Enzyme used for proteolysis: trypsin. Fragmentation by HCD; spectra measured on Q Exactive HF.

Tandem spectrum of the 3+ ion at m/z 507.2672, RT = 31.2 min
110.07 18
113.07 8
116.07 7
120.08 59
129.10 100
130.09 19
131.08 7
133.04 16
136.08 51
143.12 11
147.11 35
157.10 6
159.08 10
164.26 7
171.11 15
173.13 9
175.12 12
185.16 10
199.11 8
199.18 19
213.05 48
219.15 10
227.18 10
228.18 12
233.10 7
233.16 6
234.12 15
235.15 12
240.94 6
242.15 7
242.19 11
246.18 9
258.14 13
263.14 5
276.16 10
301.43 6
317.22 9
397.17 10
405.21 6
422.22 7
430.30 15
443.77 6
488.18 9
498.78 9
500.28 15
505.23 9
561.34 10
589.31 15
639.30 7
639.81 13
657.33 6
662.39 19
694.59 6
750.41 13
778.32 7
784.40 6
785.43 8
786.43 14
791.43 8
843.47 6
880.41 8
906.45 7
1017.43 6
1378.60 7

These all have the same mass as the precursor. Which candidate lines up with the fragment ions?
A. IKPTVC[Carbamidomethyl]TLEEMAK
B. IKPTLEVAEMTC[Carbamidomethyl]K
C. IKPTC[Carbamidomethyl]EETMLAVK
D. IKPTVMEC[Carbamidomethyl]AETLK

IKPTC[Carbamidomethyl]EETMLAVK, option C. Looking at matched b and y ions, we get 3 for A, 3 for B, 9 for C and 3 for D.

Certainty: 99%
Labelled peaks: {"129.10": "y1-H2O", "130.09": "y1-NH3", "133.04": "imm C(cam)", "147.11": "y1", "242.19": "b2", "246.18": "y2", "317.22": "y3", "430.30": "y4", "561.34": "y5", "639.81": "y11++", "662.39": "y6", "791.43": "y7"}